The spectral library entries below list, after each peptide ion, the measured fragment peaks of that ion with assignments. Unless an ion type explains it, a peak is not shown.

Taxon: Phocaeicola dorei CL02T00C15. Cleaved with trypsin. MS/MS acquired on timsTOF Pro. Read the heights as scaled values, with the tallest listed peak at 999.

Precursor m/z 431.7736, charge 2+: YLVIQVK
586.391|999 y5
699.473|513 y6
487.322|512 y4
341.219|399 int(VIQ)
357.214|253 y3-NH3
374.238|221 y3
249.161|209 a2
356.228|194 y3-H2O
440.288|114 int(VIQV)
277.153|102 b2
246.181|76 y2
454.299|55 int(LVIQ)
470.293|48 y4-NH3
326.244|47 int(LVI)
569.367|44 y5-NH3
228.171|34 y2-H2O
244.162|25 y4++
376.222|23 b3
Probability correct: 99%

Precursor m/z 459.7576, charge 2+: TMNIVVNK
686.420|999 y6
360.225|473 y3
572.376|311 y5
347.138|211 b3
426.270|165 int(NIVV)
669.397|155 y6-NH3
327.203|152 int(NIV)
817.462|114 y7
205.102|114 a2
261.154|105 y2
800.435|62 y7-NH3
559.292|61 b5
233.095|58 b2
409.235|56 y7++
541.284|52 b5-H2O
359.177|49 int(MNI)
244.125|43 y2-NH3
658.349|42 b6
Probability correct: 95%